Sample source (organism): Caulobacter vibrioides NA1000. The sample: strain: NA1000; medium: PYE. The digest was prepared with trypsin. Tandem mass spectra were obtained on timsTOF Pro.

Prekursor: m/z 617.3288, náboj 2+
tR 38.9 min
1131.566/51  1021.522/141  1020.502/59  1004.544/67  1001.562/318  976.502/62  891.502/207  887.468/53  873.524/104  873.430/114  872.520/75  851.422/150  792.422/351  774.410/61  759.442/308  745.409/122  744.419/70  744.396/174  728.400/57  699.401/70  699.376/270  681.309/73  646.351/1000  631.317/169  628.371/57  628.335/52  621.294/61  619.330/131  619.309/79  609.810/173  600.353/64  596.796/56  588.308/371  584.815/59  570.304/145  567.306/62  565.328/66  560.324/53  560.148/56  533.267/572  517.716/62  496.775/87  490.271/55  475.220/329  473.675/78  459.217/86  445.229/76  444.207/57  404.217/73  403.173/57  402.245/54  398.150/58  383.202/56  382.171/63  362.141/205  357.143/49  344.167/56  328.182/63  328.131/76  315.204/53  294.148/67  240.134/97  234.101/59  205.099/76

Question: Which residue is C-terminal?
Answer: Arginine [R].

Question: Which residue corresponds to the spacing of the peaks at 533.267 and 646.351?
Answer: A difference of 113.084 is observed; it matches leucine or isoleucine (L/I), residue mass 113.084.

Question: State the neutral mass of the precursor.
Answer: 1232.643 Da; that is (m/z − 1.00728) times 2.

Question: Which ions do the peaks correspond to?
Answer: 533.267 y5, 646.351 y6 +L, 759.442 y7 +I, 872.520 y8 +L, 1001.562 y9 +E, 362.141 b3 +TME, 475.220 b4 +L, 588.308 b5 +I, 459.217 y4-NH3, 628.335 y6-H2O, 570.304 b5-H2O, 205.099 a2

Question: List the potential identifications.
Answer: TMELILGATER
Reliability: high, 99%

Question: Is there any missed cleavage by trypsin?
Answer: No site was missed.

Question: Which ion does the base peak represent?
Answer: For m/z 646.351, the assignment is y6: the last 6 residues (LGATER), charge 1+.

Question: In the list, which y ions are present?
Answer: y5, y6, y7, y8 and y9.

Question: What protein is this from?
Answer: DUF2336 domain-containing protein (CCNA_02408, A0A0H3CC06), residues 217 to 227.